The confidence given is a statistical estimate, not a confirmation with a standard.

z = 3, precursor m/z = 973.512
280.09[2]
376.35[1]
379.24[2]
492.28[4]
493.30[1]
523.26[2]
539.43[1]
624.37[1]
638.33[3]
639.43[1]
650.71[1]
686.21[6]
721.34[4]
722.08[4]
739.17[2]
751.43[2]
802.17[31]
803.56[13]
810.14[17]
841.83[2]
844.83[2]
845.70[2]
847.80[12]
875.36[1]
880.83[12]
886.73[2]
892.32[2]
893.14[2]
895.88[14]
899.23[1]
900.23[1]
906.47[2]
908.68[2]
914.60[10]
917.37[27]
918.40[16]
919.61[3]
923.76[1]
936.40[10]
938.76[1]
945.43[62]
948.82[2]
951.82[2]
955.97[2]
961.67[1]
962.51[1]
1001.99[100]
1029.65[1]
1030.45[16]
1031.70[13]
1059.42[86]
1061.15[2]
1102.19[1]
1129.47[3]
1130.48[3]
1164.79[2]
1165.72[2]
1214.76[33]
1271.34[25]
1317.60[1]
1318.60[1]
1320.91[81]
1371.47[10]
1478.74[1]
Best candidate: (tmt)-LYLVRPEQAAAC(cam)STVLDPNVLVTC(cam) (99%)
Chemical formula: C125[13C]4H213N32[15N]O39S2 | Calculated mass: 2917.5244 Da | Backbone bonds with an ion: 8 of 23 | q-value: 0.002 | Source protein: Ephrin-B1 (EFNB1, P98172) | Residues: 78-101 | Taxon: Homo sapiens | Precursor neutral mass: 2917.514 Da | Specificity: one end was not made by the enzyme
Ions assigned: 280.09 = y2 +TC(cam), 492.28 = y4 +LV, 802.17 = y7 +PNV, 917.37 = y8 +D, 1030.45 = y9 +L, 1129.47 = y10 +V, 686.21 = b10²⁺, 721.34 = b11²⁺ +A, 895.88 = b14²⁺ +C(cam)ST, 945.43 = b15²⁺ +V, 1001.99 = b16²⁺ +L, 1059.42 = b17²⁺ +D, 936.40 = b15-NH3²⁺ or b15-H2O²⁺, 493.30 = y4 iso1, 918.40 = y8 iso1

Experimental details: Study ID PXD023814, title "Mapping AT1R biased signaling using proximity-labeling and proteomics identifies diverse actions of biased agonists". Source species: Homo sapiens. Recorded for this sample: material: cells (streptavidin-enriched proximity-labeled proteins); genotype: doxycycline-inducible AT1R-APEX overexpression; extract: biotin-streptavidin enrichment; method: TMT multiplexed labeling, Orbitrap. Digestion: trypsin. Tandem mass spectra were obtained by CID. MS2 resolution: low (0.5 m/z tolerance).